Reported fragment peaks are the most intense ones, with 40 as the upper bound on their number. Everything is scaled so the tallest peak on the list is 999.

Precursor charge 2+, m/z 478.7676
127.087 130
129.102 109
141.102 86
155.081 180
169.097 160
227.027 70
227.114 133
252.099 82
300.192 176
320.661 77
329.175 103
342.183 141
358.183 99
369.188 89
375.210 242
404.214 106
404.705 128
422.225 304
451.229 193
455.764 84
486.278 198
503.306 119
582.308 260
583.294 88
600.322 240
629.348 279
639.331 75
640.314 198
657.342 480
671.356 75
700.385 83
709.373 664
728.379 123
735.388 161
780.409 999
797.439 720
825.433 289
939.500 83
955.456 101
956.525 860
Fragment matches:
mz,ion
956.525,p
797.439,a8
657.342,b6
825.433,b8
629.348,a6
582.308,b5-H2O
600.322,b5
486.278,b4
640.314,b6-NH3
300.192,y3
227.114,b2-NH3
404.705,b8-NH3^2+
404.214,b8-H2O^2+
329.175,b6^2+
358.183,b3
369.188,b7-NH3^2+
583.294,b5-NH3
320.661,b6-NH3^2+
639.331,b6-H2O
Peptide candidates:
- SRNKNGPAL (secure)
Modified residues: none
Monoisotopic mass: 955.5199 Da
Mass error: +0.8 ppm
Explained intensity: 52%
Bonds covered: 5 of 8
Observed mass: 955.521 Da
Residues whose order the peaks leave open: S1-N3, P7-A8

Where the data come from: The material is from Homo sapiens. Take into account that no protease digestion was applied to these peptides. Source instrument: orbitrap.